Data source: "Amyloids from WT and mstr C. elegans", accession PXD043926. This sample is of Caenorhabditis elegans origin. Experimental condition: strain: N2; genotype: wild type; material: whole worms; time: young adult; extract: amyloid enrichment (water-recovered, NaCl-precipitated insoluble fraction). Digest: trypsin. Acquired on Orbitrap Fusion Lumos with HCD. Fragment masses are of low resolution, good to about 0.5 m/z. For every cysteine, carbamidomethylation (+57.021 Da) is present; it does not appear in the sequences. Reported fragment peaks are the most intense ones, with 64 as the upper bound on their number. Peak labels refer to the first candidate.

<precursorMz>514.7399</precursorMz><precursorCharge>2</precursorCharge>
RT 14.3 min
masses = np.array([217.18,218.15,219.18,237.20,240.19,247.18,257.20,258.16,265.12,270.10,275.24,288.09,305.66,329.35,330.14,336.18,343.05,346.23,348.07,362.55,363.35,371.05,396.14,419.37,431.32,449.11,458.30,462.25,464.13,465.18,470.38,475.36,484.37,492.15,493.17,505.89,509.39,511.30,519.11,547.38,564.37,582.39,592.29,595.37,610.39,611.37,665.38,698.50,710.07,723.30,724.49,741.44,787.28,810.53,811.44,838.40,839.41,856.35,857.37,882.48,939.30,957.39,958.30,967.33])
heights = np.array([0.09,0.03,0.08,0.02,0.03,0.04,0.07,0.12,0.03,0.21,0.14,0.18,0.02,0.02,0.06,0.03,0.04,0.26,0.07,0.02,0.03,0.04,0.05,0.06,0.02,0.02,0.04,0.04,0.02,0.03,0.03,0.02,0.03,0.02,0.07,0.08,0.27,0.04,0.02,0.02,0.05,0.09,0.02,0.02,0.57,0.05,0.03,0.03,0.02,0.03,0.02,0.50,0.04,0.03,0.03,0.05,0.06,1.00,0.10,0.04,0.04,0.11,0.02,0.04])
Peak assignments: y2-H2O+ at 257.20; y2-NH3+ at 258.16; b3-H2O+ at 270.10; y2+ at 275.24; b3+ at 288.09; y3+ at 346.23; y4+ at 509.39; y5-H2O+ at 592.29; y5+ at 610.39; y5+ 13C at 611.37; b6-H2O+ at 665.38; y6+ at 741.44; y7-H2O+ at 838.40; y7-NH3+ at 839.41; y7+ at 856.35; y7+ 13C at 857.37; b8+ at 882.48; y8+ at 957.39; y8+ 13C at 958.30
Best hit: ATDMTYAQK
Chance of being right: 99%
Also possible: nothing close
Elemental formula: C43H69N11O16S
Theoretical neutral mass: 1027.4644 Da
Error: +0.8 ppm
Bond coverage: 8 of 8
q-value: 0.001
Protein match: Myosin-3 (myo-3, P12844)
Position in protein: 547-555
Taxon: Caenorhabditis elegans
Order not shown by the fragments: none